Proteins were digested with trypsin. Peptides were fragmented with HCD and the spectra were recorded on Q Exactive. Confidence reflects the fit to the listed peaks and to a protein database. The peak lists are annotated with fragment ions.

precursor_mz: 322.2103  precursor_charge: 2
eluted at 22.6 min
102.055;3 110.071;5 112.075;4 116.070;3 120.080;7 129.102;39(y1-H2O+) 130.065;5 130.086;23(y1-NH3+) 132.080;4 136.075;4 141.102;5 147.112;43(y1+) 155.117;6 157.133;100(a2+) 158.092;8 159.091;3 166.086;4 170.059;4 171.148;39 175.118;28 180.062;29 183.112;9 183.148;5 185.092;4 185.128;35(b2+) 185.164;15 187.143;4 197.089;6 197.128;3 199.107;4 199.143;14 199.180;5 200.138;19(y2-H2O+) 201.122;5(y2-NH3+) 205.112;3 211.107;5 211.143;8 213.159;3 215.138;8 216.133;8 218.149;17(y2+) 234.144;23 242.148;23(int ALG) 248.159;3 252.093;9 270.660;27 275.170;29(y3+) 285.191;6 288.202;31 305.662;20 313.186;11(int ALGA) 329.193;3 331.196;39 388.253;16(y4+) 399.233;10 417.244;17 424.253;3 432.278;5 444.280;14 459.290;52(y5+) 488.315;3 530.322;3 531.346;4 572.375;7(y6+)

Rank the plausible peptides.
AIALGAK
Match confidence: 99%

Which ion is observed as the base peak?
The peak at m/z 157.133 is the ion a2+, which here means the first 2 residues (AI), charge 1+, minus CO.

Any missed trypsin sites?
Missed sites: 0.

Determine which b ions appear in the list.
b2.